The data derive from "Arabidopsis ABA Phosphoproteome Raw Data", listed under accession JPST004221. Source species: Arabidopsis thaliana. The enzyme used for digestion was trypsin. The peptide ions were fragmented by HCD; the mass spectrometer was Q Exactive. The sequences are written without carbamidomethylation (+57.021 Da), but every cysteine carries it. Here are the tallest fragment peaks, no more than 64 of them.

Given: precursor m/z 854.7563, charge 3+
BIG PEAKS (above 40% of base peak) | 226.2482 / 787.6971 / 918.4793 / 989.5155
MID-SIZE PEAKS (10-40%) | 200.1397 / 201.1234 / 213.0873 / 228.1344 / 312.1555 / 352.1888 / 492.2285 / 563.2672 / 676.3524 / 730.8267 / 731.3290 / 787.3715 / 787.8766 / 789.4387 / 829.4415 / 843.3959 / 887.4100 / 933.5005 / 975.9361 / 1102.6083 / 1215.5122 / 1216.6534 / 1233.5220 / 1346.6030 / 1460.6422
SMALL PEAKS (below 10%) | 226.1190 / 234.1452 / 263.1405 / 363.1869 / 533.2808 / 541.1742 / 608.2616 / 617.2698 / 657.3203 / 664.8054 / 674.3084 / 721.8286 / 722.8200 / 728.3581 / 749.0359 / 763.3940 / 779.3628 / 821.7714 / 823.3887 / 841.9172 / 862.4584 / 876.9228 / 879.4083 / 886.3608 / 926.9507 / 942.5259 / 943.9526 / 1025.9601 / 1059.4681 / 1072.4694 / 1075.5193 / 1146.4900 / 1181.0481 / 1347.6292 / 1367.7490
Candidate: DKDGLQADTDSSINIAEILAEESK
Estimated confidence: 0.99
Precursor mass error: +4.9 ppm; Intensity explained: 61%; Precursor neutral mass: 2561.247 Da
Peak annotations: 200.14 IN-CO internal, 201.12 SI internal, 226.12 b2-H2O, 228.13 IN internal, 234.15 y2, 363.19 y3, 492.23 y4, 563.27 y5, 608.26 b12-H2O(2+), 617.27 b12(2+), 657.32 b6, 664.81 b13-H2O(2+), 676.35 y6, 721.83 b14-H2O(2+), 728.36 b7, 730.83 b14(2+), 731.33 b14(2+)+i, 787.37 b15(2+), 787.88 b15(2+)+i, 789.44 y7, 887.41 b17(2+), 918.48 y8, 943.95 b18(2+), 989.52 y9, 1059.47 b10, 1102.61 y10, 1146.49 b11, 1215.51 b12-H2O, 1216.65 y11, 1233.52 b12, 1346.60 b13, 1460.64 b14